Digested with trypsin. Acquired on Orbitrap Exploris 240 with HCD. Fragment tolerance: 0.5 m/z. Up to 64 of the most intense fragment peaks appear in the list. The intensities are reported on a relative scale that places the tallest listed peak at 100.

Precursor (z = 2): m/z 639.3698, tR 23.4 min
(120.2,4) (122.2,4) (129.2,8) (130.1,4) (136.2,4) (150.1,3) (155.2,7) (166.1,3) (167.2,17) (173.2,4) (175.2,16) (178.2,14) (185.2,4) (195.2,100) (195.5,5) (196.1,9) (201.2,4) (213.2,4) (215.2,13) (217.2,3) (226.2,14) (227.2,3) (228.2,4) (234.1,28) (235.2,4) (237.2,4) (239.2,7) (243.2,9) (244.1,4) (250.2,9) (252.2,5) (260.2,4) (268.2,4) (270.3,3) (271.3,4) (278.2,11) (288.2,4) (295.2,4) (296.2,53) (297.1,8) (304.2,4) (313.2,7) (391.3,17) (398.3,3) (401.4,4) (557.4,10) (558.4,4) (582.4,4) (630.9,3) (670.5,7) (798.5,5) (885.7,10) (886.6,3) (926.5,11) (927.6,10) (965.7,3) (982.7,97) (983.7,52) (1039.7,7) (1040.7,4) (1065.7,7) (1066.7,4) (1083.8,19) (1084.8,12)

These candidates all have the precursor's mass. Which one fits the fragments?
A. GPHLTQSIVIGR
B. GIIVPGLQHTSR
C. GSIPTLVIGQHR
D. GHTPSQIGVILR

Candidate D, GHTPSQIGVILR. b and y ion matches: 3 for A, 2 for B, 1 for C and 12 for D.

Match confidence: confident, 99%
Peak identities: y1 = 175.2; y2 = 288.2; y3 = 401.4; y5 = 557.4; y6 = 670.5; y7 = 798.5; y8 = 885.7; y9 = 982.7; y10 = 1083.8; b2 = 195.2; b3 = 296.2; y2-H2O = 270.3; y2-NH3 = 271.3; y9-NH3 = 965.7; y10-H2O = 1065.7; b2-NH3 = 178.2; b3-H2O = 278.2; a2 = 167.2; a3 = 268.2; y5 M+1 = 558.4; y8 M+1 = 886.6; y9 M+1 = 983.7; y10 M+1 = 1084.8